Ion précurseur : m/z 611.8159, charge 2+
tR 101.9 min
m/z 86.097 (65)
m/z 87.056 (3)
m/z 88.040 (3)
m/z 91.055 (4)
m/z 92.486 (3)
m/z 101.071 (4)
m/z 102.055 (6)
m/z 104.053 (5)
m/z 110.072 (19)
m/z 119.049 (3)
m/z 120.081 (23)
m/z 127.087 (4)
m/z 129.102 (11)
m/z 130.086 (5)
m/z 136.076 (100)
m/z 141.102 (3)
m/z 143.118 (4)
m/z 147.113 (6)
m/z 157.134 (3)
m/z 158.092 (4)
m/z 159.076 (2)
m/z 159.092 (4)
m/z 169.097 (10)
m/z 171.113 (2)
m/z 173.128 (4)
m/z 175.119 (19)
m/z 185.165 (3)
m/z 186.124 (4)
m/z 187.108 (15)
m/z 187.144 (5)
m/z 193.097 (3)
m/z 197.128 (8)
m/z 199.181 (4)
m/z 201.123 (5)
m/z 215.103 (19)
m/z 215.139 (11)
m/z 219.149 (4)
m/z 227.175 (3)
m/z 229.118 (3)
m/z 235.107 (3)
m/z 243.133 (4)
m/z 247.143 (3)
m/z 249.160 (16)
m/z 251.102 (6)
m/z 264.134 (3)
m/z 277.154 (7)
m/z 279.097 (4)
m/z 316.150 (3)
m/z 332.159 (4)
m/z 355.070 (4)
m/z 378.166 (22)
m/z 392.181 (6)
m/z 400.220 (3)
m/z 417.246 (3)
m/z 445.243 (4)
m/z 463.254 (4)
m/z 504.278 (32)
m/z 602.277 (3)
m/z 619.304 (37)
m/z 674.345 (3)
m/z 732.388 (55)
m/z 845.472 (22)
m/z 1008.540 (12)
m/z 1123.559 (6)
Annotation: 175.119 (y_1+ +R), 417.246 (y_3+ +LE), 504.278 (y_4+ +S), 619.304 (y_5+ +D), 732.388 (y_6+ +L), 845.472 (y_7+ +L), 1008.540 (y_8+ +Y), 1123.559 (y_9+ +D), 215.103 (b_2+ +VD), 378.166 (b_3+ +Y), 158.092 (y_1-NH3+), 400.220 (y_3-NH3+), 602.277 (y_5-NH3+), 187.108 (a_2+), 173.128 (internal-SL-CO), 199.181 (internal-LL-CO), 201.123 (internal-SL), 215.139 (internal-LE-CO), 227.175 (internal-LL), 229.118 (internal-LD), 243.133 (internal-LE), 249.160 (internal-YL-CO), 251.102 (internal-DY-CO), 277.154 (internal-YL), 279.097 (internal-DY), 316.150 (internal-LDS), 392.181 (internal-DYL), 86.097 (Imm-L/I), 88.040 (Imm-D), 102.055 (Imm-E), 136.076 (Imm-Y)
Proposed peptides:
#1 VDYLLDSLER, probable
PTMs: none
Elemental formula: C54H87N13O19
Monoisotopic mass: 1221.6241 Da
Mass error: -5.6 ppm
Share of listed intensity explained: 74%
Cleavages seen: 8 of 9
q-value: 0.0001
Species: Dicentrarchus labrax
Measured neutral mass: 1221.617 Da
Order taken from the database: L8-E9

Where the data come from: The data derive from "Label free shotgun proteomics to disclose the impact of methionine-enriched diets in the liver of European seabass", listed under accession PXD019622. The sample was taken from Dicentrarchus labrax. The protease used was trypsin. Mass spectrometer used: Q Exactive.